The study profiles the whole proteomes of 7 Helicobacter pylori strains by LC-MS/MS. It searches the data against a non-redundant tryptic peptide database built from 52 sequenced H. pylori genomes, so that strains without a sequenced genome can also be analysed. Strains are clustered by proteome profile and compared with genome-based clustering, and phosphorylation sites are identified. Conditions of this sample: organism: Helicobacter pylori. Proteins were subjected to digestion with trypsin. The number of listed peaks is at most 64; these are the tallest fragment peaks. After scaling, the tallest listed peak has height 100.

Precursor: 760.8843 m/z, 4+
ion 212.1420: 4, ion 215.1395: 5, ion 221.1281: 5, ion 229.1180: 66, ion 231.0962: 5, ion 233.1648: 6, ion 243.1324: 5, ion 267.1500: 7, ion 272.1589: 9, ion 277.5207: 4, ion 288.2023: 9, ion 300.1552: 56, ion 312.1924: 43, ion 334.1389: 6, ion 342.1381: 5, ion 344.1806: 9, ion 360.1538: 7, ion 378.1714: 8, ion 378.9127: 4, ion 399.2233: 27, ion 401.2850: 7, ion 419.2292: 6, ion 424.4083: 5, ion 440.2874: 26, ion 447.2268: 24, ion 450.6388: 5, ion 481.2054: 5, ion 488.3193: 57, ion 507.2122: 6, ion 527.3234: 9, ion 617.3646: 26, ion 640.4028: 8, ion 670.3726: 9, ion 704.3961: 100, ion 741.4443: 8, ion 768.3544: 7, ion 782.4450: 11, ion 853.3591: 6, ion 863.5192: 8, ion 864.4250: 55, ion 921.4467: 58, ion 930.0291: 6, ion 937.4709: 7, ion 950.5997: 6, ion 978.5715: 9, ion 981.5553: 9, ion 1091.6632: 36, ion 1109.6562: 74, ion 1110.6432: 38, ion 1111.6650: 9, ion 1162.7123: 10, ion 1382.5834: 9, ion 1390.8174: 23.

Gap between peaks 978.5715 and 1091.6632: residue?
The spacing comes out at 113.0917. That corresponds to leucine or isoleucine (L/I), residue mass 113.0841.

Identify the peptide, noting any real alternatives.
VEVANRLPVIWLHMAEC(cam)TGC(cam)SESLLR
ID confidence: 0.98
Also possible: none in contention

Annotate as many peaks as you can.
229.1180 -> b2+, 288.2023 -> y2+, 300.1552 -> internal-EVA, 399.2233 -> b4+, 401.2850 -> y3+, 488.3193 -> y4+, 617.3646 -> y5+, 704.3961 -> y6+, 782.4450 -> b7+, 864.4250 -> y7+, 921.4467 -> y8+, 978.5715 -> b9+, 1091.6632 -> b10+, 1390.8174 -> b12+

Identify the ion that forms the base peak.
mz=704.3961; ion=y6+; description=the last 6 residues (SESLLR), charge 1+

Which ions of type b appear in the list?
b2, b4, b7, b9, b10 and b12.